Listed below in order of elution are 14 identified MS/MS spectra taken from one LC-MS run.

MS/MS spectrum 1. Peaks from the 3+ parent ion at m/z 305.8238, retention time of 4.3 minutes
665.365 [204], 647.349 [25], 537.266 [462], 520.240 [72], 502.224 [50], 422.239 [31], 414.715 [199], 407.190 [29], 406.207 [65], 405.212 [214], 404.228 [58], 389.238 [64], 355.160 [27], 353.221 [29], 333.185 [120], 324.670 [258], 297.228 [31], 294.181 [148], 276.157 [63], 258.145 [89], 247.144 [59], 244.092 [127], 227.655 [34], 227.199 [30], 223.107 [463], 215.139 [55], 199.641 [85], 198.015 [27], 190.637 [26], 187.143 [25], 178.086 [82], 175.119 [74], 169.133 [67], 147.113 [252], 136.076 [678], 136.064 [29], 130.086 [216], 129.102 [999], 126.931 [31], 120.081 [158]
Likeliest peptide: SYKDQFK, probability 99%
Assigned peaks:
| m/z | ion |
|---|---|
| 147.113 | y1 |
| 294.181 | y2 |
| 422.239 | y3 |
| 537.266 | y4 |
| 665.365 | y5 |
| 333.185 | y5^2+ |
| 414.715 | y6^2+ |
| 129.102 | y1-H2O |
| 130.086 | y1-NH3 |
| 404.228 | y3-H2O |
| 405.212 | y3-NH3 |
| 520.240 | y4-NH3 |
| 647.349 | y5-H2O |
| 324.670 | y5-NH3^2+ |
| 406.207 | y6-NH3^2+ |
| 223.107 | a2 |
| 244.092 | internal DQ |
| 407.190 | internal YKD |
| 120.081 | imm. F |
| 136.076 | imm. Y |

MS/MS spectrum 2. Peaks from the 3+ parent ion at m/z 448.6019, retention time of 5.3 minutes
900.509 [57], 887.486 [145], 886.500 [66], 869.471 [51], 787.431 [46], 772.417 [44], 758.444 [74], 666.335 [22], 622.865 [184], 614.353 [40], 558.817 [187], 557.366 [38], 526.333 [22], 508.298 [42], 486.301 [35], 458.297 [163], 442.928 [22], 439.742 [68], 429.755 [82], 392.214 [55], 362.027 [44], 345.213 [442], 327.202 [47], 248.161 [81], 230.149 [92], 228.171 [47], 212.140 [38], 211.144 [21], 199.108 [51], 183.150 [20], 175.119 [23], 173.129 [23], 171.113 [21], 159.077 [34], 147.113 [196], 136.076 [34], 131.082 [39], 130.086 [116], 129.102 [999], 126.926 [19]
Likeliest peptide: VKTKESNVLPTK, probability 99%
Assigned peaks:
| m/z | ion |
|---|---|
| 147.113 | y1 |
| 248.161 | y2 |
| 345.213 | y3 |
| 458.297 | y4 |
| 557.366 | y5 |
| 758.444 | y7 |
| 887.486 | y8 |
| 508.298 | y9^2+ |
| 558.817 | y10^2+ |
| 622.865 | y11^2+ |
| 228.171 | b2 |
| 787.431 | b7 |
| 886.500 | b8 |
| 129.102 | y1-H2O |
| 130.086 | y1-NH3 |
| 230.149 | y2-H2O |
| 327.202 | y3-H2O |
| 614.353 | y11-NH3^2+ |
| 211.144 | b2-NH3 |
| 869.471 | b8-NH3 |
| 442.928 | prec-NH3^3+ |
| 171.113 | internal PT-CO |
| 199.108 | internal PT |

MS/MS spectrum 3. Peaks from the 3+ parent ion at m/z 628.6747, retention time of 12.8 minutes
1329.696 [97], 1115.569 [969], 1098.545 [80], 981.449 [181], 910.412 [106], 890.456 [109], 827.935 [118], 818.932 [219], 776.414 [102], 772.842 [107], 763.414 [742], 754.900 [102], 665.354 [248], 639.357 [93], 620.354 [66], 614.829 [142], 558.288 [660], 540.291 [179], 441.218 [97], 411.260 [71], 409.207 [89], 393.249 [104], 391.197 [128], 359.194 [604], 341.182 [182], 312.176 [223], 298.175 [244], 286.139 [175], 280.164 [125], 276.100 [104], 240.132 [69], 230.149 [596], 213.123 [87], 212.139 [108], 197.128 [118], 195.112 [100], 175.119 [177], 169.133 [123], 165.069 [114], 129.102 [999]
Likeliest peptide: TKEPVTLPQNHVVEHR, probability 99%
Assigned peaks:
| m/z | ion |
|---|---|
| 175.119 | y1 |
| 312.176 | y2 |
| 441.218 | y3 |
| 540.291 | y4 |
| 639.357 | y5 |
| 776.414 | y6 |
| 890.456 | y7 |
| 1115.569 | y9 |
| 558.288 | y9^2+ |
| 614.829 | y10^2+ |
| 1329.696 | y11 |
| 665.354 | y11^2+ |
| 763.414 | y13^2+ |
| 827.935 | y14^2+ |
| 230.149 | b2 |
| 359.194 | b3 |
| 1098.545 | y9-NH3 |
| 754.900 | y13-NH3^2+ |
| 818.932 | y14-H2O^2+ |
| 212.139 | b2-H2O |
| 213.123 | b2-NH3 |
| 341.182 | b3-H2O |
| 169.133 | internal PV-CO |
| 197.128 | internal PV |
| 280.164 | internal PVT-H2O |
| 298.175 | internal PVT |
| 411.260 | internal PVTL |

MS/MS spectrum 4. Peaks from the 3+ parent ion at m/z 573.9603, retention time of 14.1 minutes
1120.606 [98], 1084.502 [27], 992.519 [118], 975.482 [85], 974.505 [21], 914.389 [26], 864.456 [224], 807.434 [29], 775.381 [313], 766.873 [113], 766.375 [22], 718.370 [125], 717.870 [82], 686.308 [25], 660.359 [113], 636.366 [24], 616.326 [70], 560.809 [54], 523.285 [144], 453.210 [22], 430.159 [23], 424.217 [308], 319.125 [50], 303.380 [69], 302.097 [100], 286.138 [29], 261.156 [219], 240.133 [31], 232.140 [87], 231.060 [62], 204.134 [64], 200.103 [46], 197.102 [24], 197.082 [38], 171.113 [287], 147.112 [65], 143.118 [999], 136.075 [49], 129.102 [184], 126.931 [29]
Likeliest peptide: AVDDAQKQGGNIVYGGK, probability 99%
Assigned peaks:
| m/z | ion |
|---|---|
| 147.112 | y1 |
| 204.134 | y2 |
| 261.156 | y3 |
| 424.217 | y4 |
| 523.285 | y5 |
| 636.366 | y6 |
| 807.434 | y8 |
| 864.456 | y9 |
| 992.519 | y10 |
| 1120.606 | y11 |
| 560.809 | y11^2+ |
| 660.359 | y13^2+ |
| 717.870 | y14^2+ |
| 775.381 | y15^2+ |
| 171.113 | b2 |
| 286.138 | b3 |
| 1084.502 | b11 |
| 129.102 | y1-H2O |
| 975.482 | y10-NH3 |
| 616.326 | y12-NH3^2+ |
| 766.375 | y15-H2O^2+ |
| 766.873 | y15-NH3^2+ |
| 143.118 | a2 |
| 200.103 | internal AQ |
| 231.060 | internal DD |
| 302.097 | internal DDA |
| 430.159 | internal DDAQ |
| 136.075 | imm. Y |
| 718.370 | y14^2+ isotope |

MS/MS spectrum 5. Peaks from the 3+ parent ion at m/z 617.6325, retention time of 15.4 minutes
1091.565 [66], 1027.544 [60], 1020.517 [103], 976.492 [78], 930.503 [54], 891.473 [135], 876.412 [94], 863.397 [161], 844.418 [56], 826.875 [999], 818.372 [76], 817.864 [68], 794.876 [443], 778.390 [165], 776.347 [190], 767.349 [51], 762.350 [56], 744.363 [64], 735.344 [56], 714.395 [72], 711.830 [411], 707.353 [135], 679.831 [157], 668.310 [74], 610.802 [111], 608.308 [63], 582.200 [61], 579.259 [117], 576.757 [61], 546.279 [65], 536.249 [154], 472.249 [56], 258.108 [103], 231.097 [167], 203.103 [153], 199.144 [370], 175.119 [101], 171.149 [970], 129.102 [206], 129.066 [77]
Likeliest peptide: VVTESDEAELAKQM(+15.99)ER, probability 99%
Assigned peaks:
| m/z | ion |
|---|---|
| 175.119 | y1 |
| 579.259 | y4 |
| 707.353 | y5 |
| 778.390 | y6 |
| 891.473 | y7 |
| 1020.517 | y8 |
| 546.279 | y9^2+ |
| 610.802 | y10^2+ |
| 668.310 | y11^2+ |
| 711.830 | y12^2+ |
| 776.347 | y13^2+ |
| 826.875 | y14^2+ |
| 876.412 | y15^2+ |
| 199.144 | b2 |
| 714.395 | y6-CH4SO |
| 679.831 | y12-CH4SO^2+ |
| 767.349 | y13-H2O^2+ |
| 794.876 | y14-CH4SO^2+ |
| 817.864 | y14-H2O^2+ |
| 818.372 | y14-NH3^2+ |
| 844.418 | y15-CH4SO^2+ |
| 171.149 | a2 |
| 203.103 | internal TE-CO |
| 231.097 | internal TE |

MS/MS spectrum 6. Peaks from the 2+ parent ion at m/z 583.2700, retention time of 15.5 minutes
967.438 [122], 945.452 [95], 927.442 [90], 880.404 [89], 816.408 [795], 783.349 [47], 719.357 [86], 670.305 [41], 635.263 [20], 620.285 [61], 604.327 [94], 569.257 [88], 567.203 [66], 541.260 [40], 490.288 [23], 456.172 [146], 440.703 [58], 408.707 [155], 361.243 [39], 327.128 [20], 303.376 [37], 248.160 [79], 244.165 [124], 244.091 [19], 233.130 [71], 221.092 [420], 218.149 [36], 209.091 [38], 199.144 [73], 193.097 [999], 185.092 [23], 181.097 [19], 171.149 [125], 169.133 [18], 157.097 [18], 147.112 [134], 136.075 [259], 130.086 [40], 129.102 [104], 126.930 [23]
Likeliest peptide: GYEPDNEITK, probability 99%
Assigned peaks:
| m/z | ion |
|---|---|
| 147.112 | y1 |
| 248.160 | y2 |
| 361.243 | y3 |
| 490.288 | y4 |
| 604.327 | y5 |
| 719.357 | y6 |
| 816.408 | y7 |
| 408.707 | y7^2+ |
| 945.452 | y8 |
| 221.092 | b2 |
| 129.102 | y1-H2O |
| 130.086 | y1-NH3 |
| 927.442 | y8-H2O |
| 193.097 | a2 |
| 244.091 | internal NE |
| 327.128 | internal PDN |
| 456.172 | internal EPDN |
| 569.257 | internal PDNEI |
| 670.305 | internal PDNEIT |
| 136.075 | imm. Y |

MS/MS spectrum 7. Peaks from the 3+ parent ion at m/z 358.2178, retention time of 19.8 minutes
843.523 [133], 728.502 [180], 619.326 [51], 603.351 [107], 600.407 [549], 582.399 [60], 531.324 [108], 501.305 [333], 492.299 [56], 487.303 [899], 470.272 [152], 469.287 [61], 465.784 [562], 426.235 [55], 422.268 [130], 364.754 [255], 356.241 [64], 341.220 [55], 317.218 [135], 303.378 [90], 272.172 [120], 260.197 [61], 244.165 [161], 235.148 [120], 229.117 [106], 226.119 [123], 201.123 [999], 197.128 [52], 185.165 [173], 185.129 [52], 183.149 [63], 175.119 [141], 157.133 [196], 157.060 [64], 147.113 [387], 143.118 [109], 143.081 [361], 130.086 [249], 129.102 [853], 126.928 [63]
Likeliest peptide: AASDKLGLGIK, probability 99%
Assigned peaks:
| m/z | ion |
|---|---|
| 147.113 | y1 |
| 260.197 | y2 |
| 317.218 | y3 |
| 244.165 | y5^2+ |
| 600.407 | y6 |
| 728.502 | y7 |
| 364.754 | y7^2+ |
| 843.523 | y8 |
| 422.268 | y8^2+ |
| 465.784 | y9^2+ |
| 501.305 | y10^2+ |
| 143.081 | b2 |
| 129.102 | y1-H2O |
| 130.086 | y1-NH3 |
| 356.241 | y7-NH3^2+ |
| 492.299 | y10-H2O^2+ |
| 341.220 | internal LGLG |

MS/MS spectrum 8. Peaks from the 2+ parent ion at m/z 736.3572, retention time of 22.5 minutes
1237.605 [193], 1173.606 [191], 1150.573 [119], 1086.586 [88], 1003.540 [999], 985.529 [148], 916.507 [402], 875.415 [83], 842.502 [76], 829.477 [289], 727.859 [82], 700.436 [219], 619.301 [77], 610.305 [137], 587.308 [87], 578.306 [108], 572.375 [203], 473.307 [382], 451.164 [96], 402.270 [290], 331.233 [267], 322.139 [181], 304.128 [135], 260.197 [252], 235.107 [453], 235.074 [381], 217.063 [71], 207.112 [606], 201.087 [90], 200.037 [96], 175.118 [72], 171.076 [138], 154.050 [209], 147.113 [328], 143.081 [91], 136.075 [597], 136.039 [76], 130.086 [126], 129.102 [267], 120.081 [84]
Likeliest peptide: YASM(+15.99)SSEQVAAALK, probability 99%
Assigned peaks:
| m/z | ion |
|---|---|
| 147.113 | y1 |
| 260.197 | y2 |
| 331.233 | y3 |
| 402.270 | y4 |
| 473.307 | y5 |
| 572.375 | y6 |
| 700.436 | y7 |
| 829.477 | y8 |
| 916.507 | y9 |
| 1003.540 | y10 |
| 1150.573 | y11 |
| 1237.605 | y12 |
| 619.301 | y12^2+ |
| 235.107 | b2 |
| 322.139 | b3 |
| 129.102 | y1-H2O |
| 130.086 | y1-NH3 |
| 985.529 | y10-H2O |
| 1173.606 | y12-CH4SO |
| 587.308 | y12-CH4SO^2+ |
| 610.305 | y12-H2O^2+ |
| 304.128 | b3-H2O |
| 451.164 | b4-H2O |
| 207.112 | a2 |
| 143.081 | internal AA |
| 217.063 | internal SM(+15.99)-H2O |
| 235.074 | internal SM(+15.99) |
| 136.075 | imm. Y |

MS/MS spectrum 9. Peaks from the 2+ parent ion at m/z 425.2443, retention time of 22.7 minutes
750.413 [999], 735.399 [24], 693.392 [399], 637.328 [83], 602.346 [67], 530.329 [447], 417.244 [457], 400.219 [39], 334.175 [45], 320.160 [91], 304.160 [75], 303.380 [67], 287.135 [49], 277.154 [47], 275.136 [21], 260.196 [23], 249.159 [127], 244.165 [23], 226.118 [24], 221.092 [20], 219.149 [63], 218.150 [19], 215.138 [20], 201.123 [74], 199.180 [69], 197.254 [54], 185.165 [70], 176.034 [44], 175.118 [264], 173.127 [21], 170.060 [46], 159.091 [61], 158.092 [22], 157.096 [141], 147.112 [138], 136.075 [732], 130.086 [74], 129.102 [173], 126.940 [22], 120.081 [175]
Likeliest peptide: VGYIIER, probability 99%
Assigned peaks:
| m/z | ion |
|---|---|
| 175.118 | y1 |
| 304.160 | y2 |
| 417.244 | y3 |
| 530.329 | y4 |
| 693.392 | y5 |
| 750.413 | y6 |
| 157.096 | b2 |
| 320.160 | b3 |
| 158.092 | y1-NH3 |
| 287.135 | y2-NH3 |
| 400.219 | y3-NH3 |
| 129.102 | a2 |
| 221.092 | internal GY |
| 249.159 | internal YI-CO |
| 277.154 | internal YI |
| 334.175 | internal GYI |
| 136.075 | imm. Y |

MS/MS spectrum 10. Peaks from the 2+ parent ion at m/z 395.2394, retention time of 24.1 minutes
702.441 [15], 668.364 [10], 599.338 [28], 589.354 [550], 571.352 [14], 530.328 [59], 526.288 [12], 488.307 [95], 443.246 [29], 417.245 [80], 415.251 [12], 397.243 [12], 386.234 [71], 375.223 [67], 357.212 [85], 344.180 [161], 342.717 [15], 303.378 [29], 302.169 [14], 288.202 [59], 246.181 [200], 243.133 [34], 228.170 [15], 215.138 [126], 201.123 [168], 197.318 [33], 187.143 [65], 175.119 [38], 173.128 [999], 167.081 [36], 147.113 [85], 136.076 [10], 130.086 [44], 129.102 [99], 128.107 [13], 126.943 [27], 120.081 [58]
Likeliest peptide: SITLEVK, probability 98%
Assigned peaks:
| m/z | ion |
|---|---|
| 147.113 | y1 |
| 246.181 | y2 |
| 375.223 | y3 |
| 488.307 | y4 |
| 589.354 | y5 |
| 702.441 | y6 |
| 201.123 | b2 |
| 302.169 | b3 |
| 415.251 | b4 |
| 129.102 | y1-H2O |
| 130.086 | y1-NH3 |
| 228.170 | y2-H2O |
| 357.212 | y3-H2O |
| 342.717 | y6-H2O^2+ |
| 397.243 | b4-H2O |
| 526.288 | b5-H2O |
| 173.128 | a2 |
| 386.234 | prec-H2O^2+ |
| 187.143 | internal IT-CO |
| 215.138 | internal IT |
| 243.133 | internal LE |
| 344.180 | internal TLE |
| 443.246 | internal TLEV |

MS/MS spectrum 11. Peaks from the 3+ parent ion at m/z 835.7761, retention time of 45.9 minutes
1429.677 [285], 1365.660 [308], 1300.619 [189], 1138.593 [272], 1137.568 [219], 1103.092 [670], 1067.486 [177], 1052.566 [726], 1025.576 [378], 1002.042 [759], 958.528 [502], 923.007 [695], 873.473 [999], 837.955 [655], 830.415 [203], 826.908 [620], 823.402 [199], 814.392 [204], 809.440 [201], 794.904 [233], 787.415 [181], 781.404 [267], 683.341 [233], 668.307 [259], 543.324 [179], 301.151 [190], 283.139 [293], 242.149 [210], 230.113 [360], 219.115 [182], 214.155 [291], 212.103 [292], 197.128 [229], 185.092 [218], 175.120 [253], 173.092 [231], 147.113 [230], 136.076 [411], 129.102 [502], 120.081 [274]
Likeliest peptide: GATATTSAVAGSAGVGSLKKGEETVAGK, probability 90%
Assigned peaks:
| m/z | ion |
|---|---|
| 147.113 | y1 |
| 809.440 | y17^2+ |
| 837.955 | y18^2+ |
| 873.473 | y19^2+ |
| 923.007 | y20^2+ |
| 958.528 | y21^2+ |
| 1002.042 | y22^2+ |
| 1052.566 | y23^2+ |
| 1103.092 | y24^2+ |
| 230.113 | b3 |
| 301.151 | b4 |
| 129.102 | y1-H2O |
| 212.103 | b3-H2O |
| 283.139 | b4-H2O |
| 173.092 | internal AT |
| 242.149 | internal AVA |

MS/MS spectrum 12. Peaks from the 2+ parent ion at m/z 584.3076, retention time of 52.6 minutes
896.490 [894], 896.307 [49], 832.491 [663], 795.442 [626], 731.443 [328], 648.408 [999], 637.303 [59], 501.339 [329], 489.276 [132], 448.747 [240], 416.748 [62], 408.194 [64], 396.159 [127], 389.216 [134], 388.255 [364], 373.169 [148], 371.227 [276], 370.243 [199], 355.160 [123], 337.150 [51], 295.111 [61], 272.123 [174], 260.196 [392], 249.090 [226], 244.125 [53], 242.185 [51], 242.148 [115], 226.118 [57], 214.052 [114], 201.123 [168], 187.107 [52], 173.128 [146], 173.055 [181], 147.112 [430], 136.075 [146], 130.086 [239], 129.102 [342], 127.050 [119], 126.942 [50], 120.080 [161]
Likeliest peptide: GDVTM(+15.99)FLQLK, probability 99%
Assigned peaks:
| m/z | ion |
|---|---|
| 147.112 | y1 |
| 260.196 | y2 |
| 388.255 | y3 |
| 501.339 | y4 |
| 648.408 | y5 |
| 795.442 | y6 |
| 896.490 | y7 |
| 448.747 | y7^2+ |
| 173.055 | b2 |
| 272.123 | b3 |
| 373.169 | b4 |
| 129.102 | y1-H2O |
| 130.086 | y1-NH3 |
| 242.185 | y2-H2O |
| 370.243 | y3-H2O |
| 371.227 | y3-NH3 |
| 731.443 | y6-CH4SO |
| 832.491 | y7-CH4SO |
| 416.748 | y7-CH4SO^2+ |
| 489.276 | y8-H2O^2+ |
| 355.160 | b4-H2O |
| 244.125 | a3 |
| 173.128 | internal VT-CO |
| 201.123 | internal VT |
| 242.148 | internal LQ |
| 249.090 | internal TM(+15.99) |
| 295.111 | internal M(+15.99)F |
| 389.216 | internal FLQ |
| 396.159 | internal TM(+15.99)F |
| 408.194 | internal M(+15.99)FL |
| 120.080 | imm. F |

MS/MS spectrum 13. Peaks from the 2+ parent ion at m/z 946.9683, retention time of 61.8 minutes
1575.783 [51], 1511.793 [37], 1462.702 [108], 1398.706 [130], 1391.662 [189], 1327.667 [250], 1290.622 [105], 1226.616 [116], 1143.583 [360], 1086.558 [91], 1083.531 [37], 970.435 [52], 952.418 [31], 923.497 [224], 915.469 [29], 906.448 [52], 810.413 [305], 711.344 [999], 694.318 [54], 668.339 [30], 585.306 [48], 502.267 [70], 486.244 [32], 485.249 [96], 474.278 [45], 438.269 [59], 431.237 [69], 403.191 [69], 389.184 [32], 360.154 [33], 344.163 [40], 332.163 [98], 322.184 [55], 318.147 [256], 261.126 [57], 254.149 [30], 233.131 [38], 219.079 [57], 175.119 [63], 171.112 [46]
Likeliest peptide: VAM(+15.99)LATM(+15.99)GYIVPEYFR, probability 99%
Assigned peaks:
| m/z | ion |
|---|---|
| 175.119 | y1 |
| 322.184 | y2 |
| 485.249 | y3 |
| 711.344 | y5 |
| 810.413 | y6 |
| 923.497 | y7 |
| 1086.558 | y8 |
| 1143.583 | y9 |
| 1290.622 | y10 |
| 1391.662 | y11 |
| 1462.702 | y12 |
| 1575.783 | y13 |
| 171.112 | b2 |
| 318.147 | b3 |
| 502.267 | b5 |
| 970.435 | b9 |
| 694.318 | y5-NH3 |
| 1226.616 | y10-CH4SO |
| 1327.667 | y11-CH4SO |
| 1398.706 | y12-CH4SO |
| 1511.793 | y13-CH4SO |
| 254.149 | b3-CH4SO |
| 438.269 | b5-CH4SO |
| 585.306 | b6-H2O |
| 952.418 | b9-H2O |
| 219.079 | internal AM(+15.99) |
| 233.131 | internal M(+15.99)L-CO |
| 261.126 | internal M(+15.99)L |
| 332.163 | internal AM(+15.99)L |

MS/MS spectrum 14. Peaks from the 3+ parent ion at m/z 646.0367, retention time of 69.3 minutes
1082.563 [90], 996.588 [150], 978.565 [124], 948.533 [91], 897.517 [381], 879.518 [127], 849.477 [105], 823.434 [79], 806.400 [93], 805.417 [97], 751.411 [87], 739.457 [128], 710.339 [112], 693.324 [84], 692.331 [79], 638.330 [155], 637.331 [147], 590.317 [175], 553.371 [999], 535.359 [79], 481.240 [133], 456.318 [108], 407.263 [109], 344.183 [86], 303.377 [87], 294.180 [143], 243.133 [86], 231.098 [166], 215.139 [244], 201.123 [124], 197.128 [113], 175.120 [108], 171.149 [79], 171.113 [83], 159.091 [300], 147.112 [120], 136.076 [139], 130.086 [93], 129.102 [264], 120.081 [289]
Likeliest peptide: ELANAGATIVVGTWPPVLK, probability 90%
Assigned peaks:
| m/z | ion |
|---|---|
| 147.112 | y1 |
| 456.318 | y4 |
| 553.371 | y5 |
| 739.457 | y6 |
| 897.517 | y8 |
| 996.588 | y9 |
| 243.133 | b2 |
| 129.102 | y1-H2O |
| 130.086 | y1-NH3 |
| 879.518 | y8-H2O |
| 978.565 | y9-H2O |
| 481.240 | b5-H2O |
| 710.339 | b8-H2O |
| 823.434 | b9-H2O |
| 215.139 | a2 |
| 197.128 | internal PV |
| 294.180 | internal PPV |
| 407.263 | internal PPVL |
| 159.091 | imm. W |

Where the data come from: Proteolytic enzyme: trypsin. The peptide ions were fragmented by HCD.